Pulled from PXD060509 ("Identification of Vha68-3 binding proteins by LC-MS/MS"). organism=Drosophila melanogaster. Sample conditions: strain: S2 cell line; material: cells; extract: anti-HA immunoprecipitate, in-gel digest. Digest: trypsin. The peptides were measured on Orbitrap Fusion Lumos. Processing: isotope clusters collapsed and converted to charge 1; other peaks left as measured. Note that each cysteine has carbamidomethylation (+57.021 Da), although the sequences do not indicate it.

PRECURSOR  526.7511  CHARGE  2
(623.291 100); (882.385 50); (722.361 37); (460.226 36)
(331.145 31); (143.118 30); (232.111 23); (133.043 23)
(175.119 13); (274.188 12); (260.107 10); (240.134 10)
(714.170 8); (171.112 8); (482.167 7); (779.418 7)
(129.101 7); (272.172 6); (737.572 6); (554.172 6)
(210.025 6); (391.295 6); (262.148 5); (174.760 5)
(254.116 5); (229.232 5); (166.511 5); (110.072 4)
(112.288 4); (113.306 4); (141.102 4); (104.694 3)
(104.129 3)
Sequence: AVCVYGGGNR
Match confidence: 99%
Modifications: only the fixed ones | Molecular formula: C43H69N15O14S | Mass error: +0.7 ppm | Share of listed intensity explained: 74% | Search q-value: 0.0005 | Source protein: RNA helicase (Dmel\CG7878, Q7K4L8) | Residues: 387-396 | Taxon: Drosophila melanogaster
Matched peaks: {"175.119": "y1+", "460.226": "y5+", "623.291": "y6+", "722.361": "y7+", "882.385": "y8+", "171.112": "b2+", "331.145": "b3+", "143.118": "a2+", "232.111": "int. VC-CO", "260.107": "int. VC", "133.043": "immonium C(cam)"}